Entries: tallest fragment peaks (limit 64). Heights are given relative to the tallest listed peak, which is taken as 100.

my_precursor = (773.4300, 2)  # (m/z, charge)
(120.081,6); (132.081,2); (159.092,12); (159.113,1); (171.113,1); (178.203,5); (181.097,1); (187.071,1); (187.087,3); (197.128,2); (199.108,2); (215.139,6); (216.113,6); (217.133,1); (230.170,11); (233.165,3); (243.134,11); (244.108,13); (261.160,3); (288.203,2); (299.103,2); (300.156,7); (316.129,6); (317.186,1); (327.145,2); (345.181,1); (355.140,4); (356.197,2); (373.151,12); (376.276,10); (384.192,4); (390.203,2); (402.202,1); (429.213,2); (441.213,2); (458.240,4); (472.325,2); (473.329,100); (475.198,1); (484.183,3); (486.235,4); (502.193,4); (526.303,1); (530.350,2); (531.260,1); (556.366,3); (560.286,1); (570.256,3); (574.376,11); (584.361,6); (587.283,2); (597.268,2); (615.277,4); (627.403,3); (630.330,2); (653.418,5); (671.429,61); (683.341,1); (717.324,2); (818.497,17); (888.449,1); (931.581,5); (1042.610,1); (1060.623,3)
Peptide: LEGWELFPTPK[TMT6plex] - very strong
Mods: a TMT 6/10/11-plex tag on K11; Elemental formula: C72[13C]4H113N14[15N]O19; Monoisotopic mass: 1544.8442 Da; Error: +0.8 ppm; Share of listed intensity explained: 85%; Bond coverage: 9 of 10; From protein: NADH dehydrogenase [ubiquinone] 1 alpha subcomplex subunit 11 (Ndufa11, Q9D8B4); Residues: 130-140; Order taken from the database: L1-E2
Ions assigned:
(120.081,6) F immonium; (132.081,2) ?; (159.092,12) W immonium; (159.113,1) ?; (171.113,1) int(PT-CO); (178.203,5) ?; (181.097,1) int(PT-H2O); (187.071,1) int(EG); (187.087,3) ?; (197.128,2) ?; (199.108,2) int(PT); (215.139,6) a2; (216.113,6) int(GW-CO); (217.133,1) ?; (230.170,11) tag ion; (233.165,3) int(LF-CO); (243.134,11) b2; (244.108,13) int(GW); (261.160,3) int(LF); (288.203,2) ?; (299.103,2) ?; (300.156,7) b3; (316.129,6) int(WE); (317.186,1) ?; (327.145,2) ?; (345.181,1) ?; (355.140,4) int(EGW-H2O); (356.197,2) ?; (373.151,12) int(EGW); (376.276,10) y1; (384.192,4) ?; (390.203,2) int(ELF); (402.202,1) ?; (429.213,2) int(WEL); (441.213,2) ?; (458.240,4) a4; (472.325,2) ?; (473.329,100) y2; (475.198,1) ?; (484.183,3) ?; (486.235,4) b4; (502.193,4) int(EGWE); (526.303,1) ?; (530.350,2) ?; (531.260,1) ?; (556.366,3) y3-H2O; (560.286,1) ?; (570.256,3) ?; (574.376,11) y3; (584.361,6) ?; (587.283,2) a5; (597.268,2) b5-H2O; (615.277,4) b5; (627.403,3) ?; (630.330,2) ?; (653.418,5) y4-H2O; (671.429,61) y4; (683.341,1) ?; (717.324,2) ?; (818.497,17) y5; (888.449,1) ?; (931.581,5) y6; (1042.610,1) y7-H2O; (1060.623,3) y7

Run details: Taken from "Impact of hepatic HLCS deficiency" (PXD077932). Taxonomy: Mus musculus. Sample details: run type: fraction series; material: liver; genotype: Hlcs floxed; time: 24 h fasted; tmt mix: eGFP-injected control and iCre-injected Hlcs liver knockout; fraction: 4. The digestion used trypsin. The spectra come from Orbitrap Fusion Lumos, and fragmentation was by HCD.